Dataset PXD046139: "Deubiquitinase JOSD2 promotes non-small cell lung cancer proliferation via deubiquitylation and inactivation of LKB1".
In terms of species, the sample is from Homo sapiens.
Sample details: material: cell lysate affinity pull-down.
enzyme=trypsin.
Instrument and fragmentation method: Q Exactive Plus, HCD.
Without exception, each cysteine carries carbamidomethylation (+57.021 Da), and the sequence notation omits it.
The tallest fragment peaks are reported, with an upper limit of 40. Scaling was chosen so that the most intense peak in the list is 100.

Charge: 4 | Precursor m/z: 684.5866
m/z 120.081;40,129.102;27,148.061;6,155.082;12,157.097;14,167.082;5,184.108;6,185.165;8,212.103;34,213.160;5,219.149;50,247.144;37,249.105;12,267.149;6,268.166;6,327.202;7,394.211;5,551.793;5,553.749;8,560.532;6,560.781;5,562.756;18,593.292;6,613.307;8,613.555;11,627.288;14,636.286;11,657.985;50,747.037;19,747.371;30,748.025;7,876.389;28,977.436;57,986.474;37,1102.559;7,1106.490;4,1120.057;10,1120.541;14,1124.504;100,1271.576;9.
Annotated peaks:
593.292  y5
551.793  y10++
986.474  y18++
657.985  y18+++
1120.057  y21++
747.037  y21+++
613.307  y23++++
157.097  b2
747.371  b8-NH3
129.102  a2
268.166  int(PGI)
613.555  y23++++ isotope
Putative peptide: GVEPNPGIPGADHYQTPALEVSHHGR
P(correct): 60%